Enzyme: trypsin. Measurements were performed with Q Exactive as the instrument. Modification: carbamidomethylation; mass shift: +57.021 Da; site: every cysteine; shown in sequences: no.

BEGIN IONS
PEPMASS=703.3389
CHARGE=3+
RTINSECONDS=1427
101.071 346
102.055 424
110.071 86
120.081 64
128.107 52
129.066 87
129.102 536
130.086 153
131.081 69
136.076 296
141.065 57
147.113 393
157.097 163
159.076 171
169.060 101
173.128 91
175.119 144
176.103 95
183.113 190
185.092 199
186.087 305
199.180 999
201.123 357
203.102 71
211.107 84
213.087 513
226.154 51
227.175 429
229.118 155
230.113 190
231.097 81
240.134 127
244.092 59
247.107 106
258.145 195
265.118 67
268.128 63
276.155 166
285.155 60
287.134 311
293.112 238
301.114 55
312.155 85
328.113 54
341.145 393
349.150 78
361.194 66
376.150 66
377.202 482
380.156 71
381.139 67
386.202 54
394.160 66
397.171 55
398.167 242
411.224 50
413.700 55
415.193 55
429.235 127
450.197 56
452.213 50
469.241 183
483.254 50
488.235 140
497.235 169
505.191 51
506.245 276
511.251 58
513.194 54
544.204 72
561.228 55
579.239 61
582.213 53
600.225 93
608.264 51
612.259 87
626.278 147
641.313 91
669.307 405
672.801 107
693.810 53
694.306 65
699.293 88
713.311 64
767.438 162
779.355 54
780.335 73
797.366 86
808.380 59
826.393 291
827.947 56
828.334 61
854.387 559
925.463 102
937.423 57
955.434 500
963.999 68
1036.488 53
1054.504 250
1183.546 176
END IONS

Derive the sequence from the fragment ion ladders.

The precursor at m/z 703.3389, charge 3+, has a neutral mass of 2106.995 Da.

y series read C-terminus first; origin at water plus a proton (19.018):
y1 147.113: +128.095 = K
y2 276.155: +129.042 = E
y3 377.202: +101.047 = T
y4 506.245: +129.043 = E
y5 669.307: +163.062 = Y
y6 797.366: +128.059 = Q
y7 854.387: +57.021 = G
y8 955.434: +101.047 = T
y10 1183.546: +228.112 = a gap that fits D + L/I, or E + V, or M + P (order open)
What remains between the final y ion and the whole peptide (MH+)? 924.46 = a gap of unknown composition

b series (read from the N-terminus; start 1.007, a proton):
b2 227.175: +226.168 = tentatively L/I + L/I
b4 429.235: +202.060 = a gap that fits A + M, or D + S (order open)
b6 641.313: +212.078 = a gap that fits D + P (order open)
b8 826.393: +185.080 = a gap that fits A + N, or G + Q (order open)
b9 925.463: +99.070 = V
b10 1054.504: +129.041 = E

Across the two ladders, b 1054.504 to the complement of y 955.434: 99.07 = V

These steps get as far as <gap 226.168><gap 202.060><gap 212.078><gap 185.080>VEVTGQYETEK, leaving the gaps open.

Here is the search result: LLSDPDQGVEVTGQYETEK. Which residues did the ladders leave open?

LL accounts for the 226.168 gap (calc. 226.168).
SD accounts for the 202.060 gap (calc. 202.059).
PD accounts for the 212.078 gap (calc. 212.080).
QG accounts for the 185.080 gap (calc. 185.080).
Whole peptide: calculated 2106.996 Da, measured 2106.995.

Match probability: 0.99
What each peak is: imm. Q 101.071 | imm. E 102.055 | y1-H2O 129.102 | y1-NH3 130.086 | internal TG-CO 131.081 | imm. Y 136.076 | internal TG-H2O 141.065 | y1 147.113 | internal GV 157.097 | internal TG 159.076 | internal LS-CO 173.128 | internal LS-H2O 183.113 | internal DP-CO 185.092 | internal QG 186.087 | a2 199.180 | internal LS 201.123 | internal ET-CO 203.102 | internal VE-H2O 211.107 | internal DP 213.087 | b2 227.175 | internal VE 229.118 | internal ET 231.097 | internal DQ 244.092 | y2-H2O 258.145 | internal YE-CO 265.118 | y2 276.155 | internal QGV 285.155 | internal TGQ 287.134 | internal YE 293.112 | internal DQG 301.114 | internal DPD 328.113 | internal PDQ 341.145 | internal GQY 349.150 | internal YET-H2O 376.150 | y3 377.202 | internal VTGQ 386.202 | internal YET 394.160 | internal PDQG 398.167 | b4-H2O 411.224 | b4 429.235 | internal TGQY 450.197 | y4-H2O 488.235 | internal PDQGV 497.235 | y4 506.245 | internal PDQGVE 626.278 | b6 641.313 | y5 669.307 | y6-H2O 779.355 | y6-NH3 780.335 | y6 797.366 | b8-H2O 808.380 | b8 826.393 | y7 854.387 | b9 925.463 | y8-H2O 937.423 | y8 955.434 | b10-H2O 1036.488 | b10 1054.504 | y10 1183.546